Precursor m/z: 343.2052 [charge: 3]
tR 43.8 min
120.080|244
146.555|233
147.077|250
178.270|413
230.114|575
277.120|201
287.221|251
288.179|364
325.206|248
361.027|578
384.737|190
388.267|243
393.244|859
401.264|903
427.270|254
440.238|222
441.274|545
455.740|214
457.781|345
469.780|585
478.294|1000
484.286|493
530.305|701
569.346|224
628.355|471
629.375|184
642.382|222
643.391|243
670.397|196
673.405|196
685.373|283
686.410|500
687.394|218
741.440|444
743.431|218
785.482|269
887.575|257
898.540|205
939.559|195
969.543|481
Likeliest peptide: NRIERVLGA
Reliability: 99%
Could also be: none close
Precursor mass error: +0.3 ppm
Share of listed intensity explained: 47%
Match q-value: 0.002
From protein: Puromycin-sensitive aminopeptidase (NPEPPS, P55786)
Residues: 777-785
Organism: Homo sapiens
Stretches of unproven order: N1-R2
Annotation: y2 147.08, z6 628.36, z7 741.44, b7^2 441.27, b8^2 469.78, c2 288.18, c3 401.26, c4 530.31, c5 686.41, c6 785.48, c6^2 393.24, c8^2 478.29

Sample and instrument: Taxonomy: Homo sapiens. Sample details: clinical group: acute myeloid leukemia; extract: HLA-bound peptides (immunoprecipitation). There was no protease digestion in this experiment. The experiment used EThcD for fragmentation.